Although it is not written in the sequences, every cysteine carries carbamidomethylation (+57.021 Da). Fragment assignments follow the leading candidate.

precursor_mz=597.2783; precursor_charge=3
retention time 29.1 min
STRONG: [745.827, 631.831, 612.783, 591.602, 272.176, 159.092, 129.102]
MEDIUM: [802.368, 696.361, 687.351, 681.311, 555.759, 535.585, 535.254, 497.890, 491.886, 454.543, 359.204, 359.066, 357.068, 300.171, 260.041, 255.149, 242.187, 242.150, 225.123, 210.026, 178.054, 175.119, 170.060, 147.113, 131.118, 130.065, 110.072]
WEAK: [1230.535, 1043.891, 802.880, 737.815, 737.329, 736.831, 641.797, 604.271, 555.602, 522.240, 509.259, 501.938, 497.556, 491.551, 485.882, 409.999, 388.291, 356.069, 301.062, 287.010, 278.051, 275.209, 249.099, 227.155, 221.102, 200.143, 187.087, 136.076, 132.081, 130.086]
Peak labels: y1 = 175.119, y3 = 359.204, y9 2+ = 555.759, y10 2+ = 612.783, y11 2+ = 681.311, y11 3+ = 454.543, y12 2+ = 745.827, y12 3+ = 497.556, y13 2+ = 802.368, y13 3+ = 535.254, b2 = 300.171, b6 = 737.329, y10-NH3 2+ = 604.271, y12-H2O 2+ = 736.831, a2 = 272.176, precursor-NH3 3+ = 591.602, Imm-H = 110.072, Imm-Y = 136.076, Imm-W = 159.092, y13 3+ M+1 = 535.585
Best match: WIEHNGYCQSRPSR
Match probability: 0.99
Modified residues: only the fixed ones
Chemical formula: C76H112N26O23S
Matched intensity: 52%
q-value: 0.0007
From protein: Retinol-binding protein 4 (Rbp4, Q00724)
Protein's organism: Mus musculus
Observed mass: 1788.813 Da
Order not fixed by the main ion series: Y7-R11, P12-S13

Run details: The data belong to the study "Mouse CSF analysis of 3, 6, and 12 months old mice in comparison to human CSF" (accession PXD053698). The study's record names Homo sapiens and Mus musculus. 5 µl CSF digested with LysC/trypsin in deoxycholate buffer, reduced/alkylated, STAGE-tip C18 desalted; nanoLC C18 30 cm column, 200 min gradient, Q Exactive top-10 data-dependent acquisition, label-free quantification. Conditions of this sample: material: cerebrospinal fluid. The digest was prepared with trypsin. Instrument used: Q Exactive. Fragmentation used: HCD.